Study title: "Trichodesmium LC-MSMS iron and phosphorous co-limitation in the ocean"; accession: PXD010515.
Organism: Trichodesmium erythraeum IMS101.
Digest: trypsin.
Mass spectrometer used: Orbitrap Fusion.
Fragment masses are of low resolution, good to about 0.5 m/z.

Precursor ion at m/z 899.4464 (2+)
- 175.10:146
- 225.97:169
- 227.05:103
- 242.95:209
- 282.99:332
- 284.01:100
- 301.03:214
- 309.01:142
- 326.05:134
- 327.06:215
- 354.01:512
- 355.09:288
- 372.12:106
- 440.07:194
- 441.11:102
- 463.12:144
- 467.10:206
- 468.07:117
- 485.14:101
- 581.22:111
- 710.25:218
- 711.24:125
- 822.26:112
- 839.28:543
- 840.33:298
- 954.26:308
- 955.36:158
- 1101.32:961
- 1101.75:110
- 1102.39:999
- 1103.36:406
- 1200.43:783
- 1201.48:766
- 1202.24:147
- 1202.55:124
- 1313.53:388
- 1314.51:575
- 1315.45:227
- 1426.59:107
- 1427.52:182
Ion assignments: 175.10 is y1 | 710.25 is y6 | 839.28 is y7 | 954.26 is y8 | 1101.32 is y9 | 1200.43 is y10 | 1313.53 is y11 | 1426.59 is y12 | 301.03 is b3 | 372.12 is b4 | 485.14 is b5 | 463.12 is y4-NH3 | 822.26 is y7-NH3 | 225.97 is b2-H2O | 282.99 is b3-H2O | 354.01 is b4-H2O | 467.10 is b5-H2O | 581.22 is b6-NH3 | 711.24 is y6 iso1 | 840.33 is y7 iso1 | 955.36 is y8 iso1
Candidates, best first:
1) ENGALLVFDEVMTGFR (prob. 99%)
Modifications: none
Elemental formula: C80H124N20O25S
Calculated monoisotopic mass: 1796.8767 Da
Precursor error: +0.8 ppm
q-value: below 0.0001
Protein match: Glutamate-1-semialdehyde 2,1-aminomutase (hemL, Q110Z9)
Species: Trichodesmium erythraeum
Neutral mass: 1796.878 Da